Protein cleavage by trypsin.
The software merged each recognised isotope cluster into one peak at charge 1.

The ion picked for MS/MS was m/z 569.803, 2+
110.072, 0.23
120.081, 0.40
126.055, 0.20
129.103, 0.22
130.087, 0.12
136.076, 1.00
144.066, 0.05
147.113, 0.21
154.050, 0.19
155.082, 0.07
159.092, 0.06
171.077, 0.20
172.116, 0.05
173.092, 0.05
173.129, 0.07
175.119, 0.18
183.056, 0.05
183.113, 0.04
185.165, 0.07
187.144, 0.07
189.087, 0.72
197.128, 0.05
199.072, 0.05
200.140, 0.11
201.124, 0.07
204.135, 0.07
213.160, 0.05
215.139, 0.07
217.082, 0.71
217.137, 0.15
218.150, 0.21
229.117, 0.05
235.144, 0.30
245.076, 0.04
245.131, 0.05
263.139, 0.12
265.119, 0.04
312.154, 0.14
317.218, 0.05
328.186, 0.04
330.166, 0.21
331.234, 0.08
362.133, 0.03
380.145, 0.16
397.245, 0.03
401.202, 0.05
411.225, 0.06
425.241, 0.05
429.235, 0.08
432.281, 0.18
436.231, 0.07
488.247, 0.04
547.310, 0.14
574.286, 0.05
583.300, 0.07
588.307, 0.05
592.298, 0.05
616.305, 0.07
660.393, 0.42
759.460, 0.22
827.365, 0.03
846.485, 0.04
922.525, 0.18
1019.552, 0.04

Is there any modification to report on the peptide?
Nope.

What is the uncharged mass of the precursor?
Result 1137.591 Da; calc: (m/z − 1.00728) × 2.

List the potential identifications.
SEYVLDTIAK (prob. 99%)

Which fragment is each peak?
| m/z | ion |
|---|---|
| 129.103 | y1-H2O |
| 130.087 | y1-NH3 |
| 136.076 | immonium Y |
| 147.113 | y1 |
| 185.165 | internal-VL-CO |
| 187.144 | internal-TI-CO |
| 189.087 | a2 |
| 197.128 | internal-TI-H2O |
| 199.072 | b2-H2O |
| 200.140 | y2-H2O |
| 201.124 | y2-NH3 |
| 213.160 | internal-VL |
| 215.139 | internal-TI |
| 217.082 | b2 |
| 218.150 | y2 |
| 229.117 | internal-LD |
| 235.144 | internal-YV-CO |
| 263.139 | internal-YV |
| 312.154 | internal-LDT-H2O |
| 328.186 | internal-VLD |
| 330.166 | internal-LDT |
| 331.234 | y3 |
| 362.133 | b3-H2O |
| 380.145 | b3 |
| 401.202 | internal-DTIA |
| 429.235 | internal-VLDT |
| 432.281 | y4 |
| 547.310 | y5 |
| 574.286 | b5-H2O |
| 592.298 | b5 |
| 660.393 | y6 |
| 759.460 | y7 |
| 922.525 | y8 |

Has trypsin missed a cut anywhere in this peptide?
There are none.